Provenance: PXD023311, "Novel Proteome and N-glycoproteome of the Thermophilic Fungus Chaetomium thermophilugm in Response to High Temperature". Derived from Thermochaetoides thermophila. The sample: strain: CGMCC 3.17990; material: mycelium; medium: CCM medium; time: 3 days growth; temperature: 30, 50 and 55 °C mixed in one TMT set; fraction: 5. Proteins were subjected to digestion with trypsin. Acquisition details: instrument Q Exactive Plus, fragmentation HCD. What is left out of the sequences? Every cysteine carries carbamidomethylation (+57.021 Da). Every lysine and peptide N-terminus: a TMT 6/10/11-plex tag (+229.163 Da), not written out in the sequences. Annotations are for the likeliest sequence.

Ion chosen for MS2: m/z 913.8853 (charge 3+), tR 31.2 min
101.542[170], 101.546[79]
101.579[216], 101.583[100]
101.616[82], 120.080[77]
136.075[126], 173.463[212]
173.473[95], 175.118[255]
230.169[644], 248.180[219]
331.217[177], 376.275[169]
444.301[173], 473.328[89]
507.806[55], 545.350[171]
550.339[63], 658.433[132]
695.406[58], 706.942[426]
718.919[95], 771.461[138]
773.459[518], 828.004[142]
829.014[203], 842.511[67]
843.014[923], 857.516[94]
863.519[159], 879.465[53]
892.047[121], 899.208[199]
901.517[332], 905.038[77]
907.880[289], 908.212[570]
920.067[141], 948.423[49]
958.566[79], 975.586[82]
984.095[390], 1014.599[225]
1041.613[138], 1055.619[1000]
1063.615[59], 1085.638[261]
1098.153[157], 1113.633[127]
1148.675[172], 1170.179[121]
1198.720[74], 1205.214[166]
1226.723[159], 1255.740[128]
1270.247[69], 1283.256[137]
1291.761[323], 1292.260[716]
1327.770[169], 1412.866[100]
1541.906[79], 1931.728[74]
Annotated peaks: y1 175.118, whole tag 230.169, b1 331.217, b2 444.301, b3 545.350, b4 658.433, y11++ 706.942, y12++ 771.461, b5 773.459, y13++ 828.004, b11++ 843.014, y8 857.516, y14++ 863.519, b6 901.517, prec-H2O+++ 907.880, prec-NH3+++ 908.212, y15++ 920.067, y9 958.566, y16-NH3++ 975.586, y16++ 984.095, b7 1014.599, y17++ 1041.613, y10 1055.619, b8 1085.638, y18++ 1098.153, b17++ 1113.633, y19++ 1148.675, b18++ 1170.179, b9 1198.720, y20++ 1205.214, b19++ 1226.723, b20++ 1283.256, b10 1327.770, y11 1412.866, y12 1541.906
Best match: TLTLDQLALEKPTGANTLLLR, probability 0.99
Modified residues: only the fixed ones
Formula: C117[13C]8H217N29[15N]2O36
Calculated monoisotopic mass: 2738.6312 Da
Error: +1.1 ppm
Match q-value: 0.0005
Protein match: Ribosomal protein L18-like protein (CTHT_0045230, G0S9B5)
Species: Chaetomium thermophilum
Observed mass: 2738.634 Da
Order taken from the database: G14-T17